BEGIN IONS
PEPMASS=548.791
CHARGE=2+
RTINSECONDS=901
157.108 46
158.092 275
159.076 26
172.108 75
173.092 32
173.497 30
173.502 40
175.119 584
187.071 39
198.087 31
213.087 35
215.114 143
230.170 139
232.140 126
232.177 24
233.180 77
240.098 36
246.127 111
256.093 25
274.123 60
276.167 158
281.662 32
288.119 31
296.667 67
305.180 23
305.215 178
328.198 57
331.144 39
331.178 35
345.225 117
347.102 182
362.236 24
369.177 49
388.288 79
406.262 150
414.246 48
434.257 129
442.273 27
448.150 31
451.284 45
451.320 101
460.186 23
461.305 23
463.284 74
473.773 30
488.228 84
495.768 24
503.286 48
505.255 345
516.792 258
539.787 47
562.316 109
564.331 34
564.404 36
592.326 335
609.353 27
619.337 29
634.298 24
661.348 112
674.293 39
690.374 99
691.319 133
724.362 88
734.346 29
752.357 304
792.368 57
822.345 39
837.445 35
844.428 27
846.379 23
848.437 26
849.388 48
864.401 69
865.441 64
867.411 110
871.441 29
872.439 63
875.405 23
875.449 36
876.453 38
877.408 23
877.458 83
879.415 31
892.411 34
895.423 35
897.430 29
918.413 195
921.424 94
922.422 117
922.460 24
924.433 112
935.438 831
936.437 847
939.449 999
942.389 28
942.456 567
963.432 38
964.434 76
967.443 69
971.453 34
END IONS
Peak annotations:
y1 +R 175.119
y2 +G 232.140
y3 +L 345.225
y4 +C(+57.02) 505.255
y5 +E 634.298
y6 +G 691.319
b1 +(+304.21)-T 406.262
b2 +G 463.284
b3 +E 592.326
b4 +C(+57.02) 752.357
b5 +L 865.441
b6 +G 922.460
y1-H2O 157.108
y1-NH3 158.092
y2-NH3 215.114
y3-NH3 328.198
y4-NH3 488.228
y6-NH3 674.293
b4-H2O 734.346
a3 564.331
a4 724.362
a5 837.445
prec-H2O++ 539.787
internal C(+57.02)LG 331.144
internal GEC(+57.02) 347.102
internal GEC(+57.02)L 460.186
cleaved tag 305.215
Match: (+304.21)-TGEC(+57.02)LGR - 0.99
Calculated mass: 1095.5667 Da
Explained intensity: 33%
Bond coverage: 6 of 6

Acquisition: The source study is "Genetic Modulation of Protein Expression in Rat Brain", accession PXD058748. Origin (species): Rattus norvegicus. Conditions of this sample: material: whole brain. Proteins were subjected to digestion with trypsin. Instrument used: Orbitrap Fusion. Fragmentation used: HCD.